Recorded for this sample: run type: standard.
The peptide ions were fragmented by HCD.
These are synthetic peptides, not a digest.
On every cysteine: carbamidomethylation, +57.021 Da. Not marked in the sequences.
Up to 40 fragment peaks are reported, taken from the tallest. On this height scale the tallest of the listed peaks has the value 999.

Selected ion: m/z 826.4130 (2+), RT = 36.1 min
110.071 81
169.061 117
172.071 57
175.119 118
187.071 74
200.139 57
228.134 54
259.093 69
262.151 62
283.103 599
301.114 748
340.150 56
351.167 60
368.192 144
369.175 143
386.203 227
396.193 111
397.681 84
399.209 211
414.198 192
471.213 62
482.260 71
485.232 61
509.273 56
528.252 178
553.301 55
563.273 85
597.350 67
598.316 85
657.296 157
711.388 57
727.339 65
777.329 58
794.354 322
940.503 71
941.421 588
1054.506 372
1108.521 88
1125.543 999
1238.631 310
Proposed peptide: EGNLIAIFHEEHSR
Probability correct: 0.99
Precursor mass error: +0.0 ppm | Explained intensity: 85% | Precursor neutral mass: 1650.811 Da | Order not shown by the fragments: E1-G2
Annotated peaks:
1125.543	y9
301.114	b3
283.103	b3-H2O
941.421	y7
1054.506	y8
794.354	y6
1238.631	y10
386.203	a4
399.209	y3
414.198	b4
528.252	y4
657.296	y5
175.119	y1
169.061	b2-H2O
1108.521	y9-NH3
598.316	b6
563.273	y9^2
110.071	H immonium
187.071	b2
259.093	internal EE
262.151	y2
471.213	y7^2
777.329	y6-NH3
172.071	internal GN
200.139	internal NL-CO
509.273	b5-H2O
228.134	internal NL